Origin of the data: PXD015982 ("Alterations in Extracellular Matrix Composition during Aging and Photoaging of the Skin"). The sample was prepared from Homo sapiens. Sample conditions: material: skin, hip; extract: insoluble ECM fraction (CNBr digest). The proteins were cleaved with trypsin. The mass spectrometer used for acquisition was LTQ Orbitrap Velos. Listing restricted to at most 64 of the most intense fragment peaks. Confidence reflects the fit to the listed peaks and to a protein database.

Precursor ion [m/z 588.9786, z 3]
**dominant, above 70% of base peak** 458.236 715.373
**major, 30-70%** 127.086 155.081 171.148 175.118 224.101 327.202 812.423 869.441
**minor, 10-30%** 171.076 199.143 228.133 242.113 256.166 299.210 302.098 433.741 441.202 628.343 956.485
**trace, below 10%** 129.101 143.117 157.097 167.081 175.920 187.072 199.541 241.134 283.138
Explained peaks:
y1 175.118
y4 458.236
y6 628.343
y7 715.373
y8 812.423
y9 869.441
y10 956.485
b2 199.143
b3 256.166
b4 327.202
y4-NH3 441.202
a2 171.148
a4 299.210
internal-GP-CO 127.086
internal-VG-CO 129.101
internal-GP 155.081
internal-VG 157.097
internal-GE 187.072
internal-GPS-H2O 224.101
internal-VGA 228.133
internal-GPS 242.113
First choice: VVGAVGTAGPSGPSGLPGER, probability 99%
Molecular formula: C75H125N23O26; Precursor error: -1.5 ppm; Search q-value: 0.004; Source protein: Collagen alpha-2(I) chain (COL1A2, P08123); Taxon: Homo sapiens